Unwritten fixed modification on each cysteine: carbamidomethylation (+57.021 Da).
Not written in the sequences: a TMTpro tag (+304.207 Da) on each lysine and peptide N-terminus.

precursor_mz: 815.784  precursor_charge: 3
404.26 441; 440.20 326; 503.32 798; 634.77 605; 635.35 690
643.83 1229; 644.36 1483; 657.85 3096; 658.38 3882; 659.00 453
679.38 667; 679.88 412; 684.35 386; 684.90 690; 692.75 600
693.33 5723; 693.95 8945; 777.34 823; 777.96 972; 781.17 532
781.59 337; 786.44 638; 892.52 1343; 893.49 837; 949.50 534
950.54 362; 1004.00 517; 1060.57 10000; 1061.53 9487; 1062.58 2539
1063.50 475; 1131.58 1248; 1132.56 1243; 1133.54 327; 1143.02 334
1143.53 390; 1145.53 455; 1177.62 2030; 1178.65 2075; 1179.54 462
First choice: VVPWYIDHAPAPGANIPAPR (near certain, 99%)
Theoretical neutral mass: 2444.3289 Da
Intensity explained: 43%
Bonds covered: 9 of 19
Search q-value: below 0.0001
From protein: N,N-dimethylformamidase beta subunit-like C-terminal domain-containing protein (KY5_3903c, A0A291QB33)
Position in protein: 43-62
Organism: Streptomyces formicae
Stretches of unproven order: P3-W4, I6-D7, P10-A11, P12-I16, P17-R20
Matched peaks: 440.20 y(4), 892.52 y(9), 1060.57 y(11), 1131.58 y(12), 634.77 y(13) 2+, 404.26 b(1), 503.32 b(2), 786.44 b(4), 949.50 b(5), 1177.62 b(7), 657.85 b(8) 2+, 693.33 b(9) 2+, 1004.00 b(16) 2+, 777.34 b(11) 2+ or y(8)-H2O, 893.49 y(9) isotope, 950.54 b(5) isotope

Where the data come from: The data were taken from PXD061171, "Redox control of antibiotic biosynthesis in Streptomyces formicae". Sample origin: Streptomyces formicae. Recorded for this sample: material: whole-cell biomass; medium: SFM agar; time: 5 days growth. The sample was digested using trypsin. The peptide ions were fragmented by CID; the mass spectrometer was Orbitrap Eclipse. Low-resolution MS/MS; allow 0.5 m/z on fragment masses.